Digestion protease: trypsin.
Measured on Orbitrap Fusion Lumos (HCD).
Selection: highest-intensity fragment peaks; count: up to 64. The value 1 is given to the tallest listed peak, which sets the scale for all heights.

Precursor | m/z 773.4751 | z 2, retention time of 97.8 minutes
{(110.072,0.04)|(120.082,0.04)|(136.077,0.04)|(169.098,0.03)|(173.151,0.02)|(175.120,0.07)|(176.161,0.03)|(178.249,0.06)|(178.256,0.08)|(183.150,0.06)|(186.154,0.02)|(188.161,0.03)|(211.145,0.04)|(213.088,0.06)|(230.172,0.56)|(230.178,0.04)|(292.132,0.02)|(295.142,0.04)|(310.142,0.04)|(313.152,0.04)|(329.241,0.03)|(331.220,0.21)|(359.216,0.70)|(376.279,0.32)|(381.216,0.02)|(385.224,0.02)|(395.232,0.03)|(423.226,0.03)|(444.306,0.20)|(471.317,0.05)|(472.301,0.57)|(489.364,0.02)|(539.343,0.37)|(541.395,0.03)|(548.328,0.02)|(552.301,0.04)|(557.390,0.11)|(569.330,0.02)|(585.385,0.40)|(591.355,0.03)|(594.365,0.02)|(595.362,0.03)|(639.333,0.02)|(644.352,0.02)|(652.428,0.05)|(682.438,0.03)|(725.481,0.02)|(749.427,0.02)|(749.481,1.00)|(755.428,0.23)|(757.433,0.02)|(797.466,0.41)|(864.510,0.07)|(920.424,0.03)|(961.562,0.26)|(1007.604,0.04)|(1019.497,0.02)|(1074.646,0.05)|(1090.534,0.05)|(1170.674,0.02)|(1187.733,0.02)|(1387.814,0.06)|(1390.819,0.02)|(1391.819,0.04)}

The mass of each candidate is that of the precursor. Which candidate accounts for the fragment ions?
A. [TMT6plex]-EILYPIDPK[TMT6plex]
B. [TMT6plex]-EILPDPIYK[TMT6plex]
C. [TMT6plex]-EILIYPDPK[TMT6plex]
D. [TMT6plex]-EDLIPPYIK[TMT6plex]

B fits best. The number of matched b and y ions is 9 for A, 16 for B, 9 for C and 9 for D.

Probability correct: 99%
Labelled peaks: 136.077 is imm. Y, 183.150 is internal LP-CO, 211.145 is internal LP, 213.088 is internal PD, 230.172 is cleaved tag, 310.142 is internal PDP, 331.220 is a1, 359.216 is b1, 376.279 is y1, 423.226 is internal LPDP, 444.306 is a2, 472.301 is b2, 539.343 is y2, 557.390 is a3, 585.385 is b3, 594.365 is y8++, 652.428 is y3, 682.438 is b4, 749.481 is y4, 797.466 is b5, 864.510 is y5, 961.562 is y6, 1007.604 is b7, 1074.646 is y7, 1170.674 is b8, 1187.733 is y8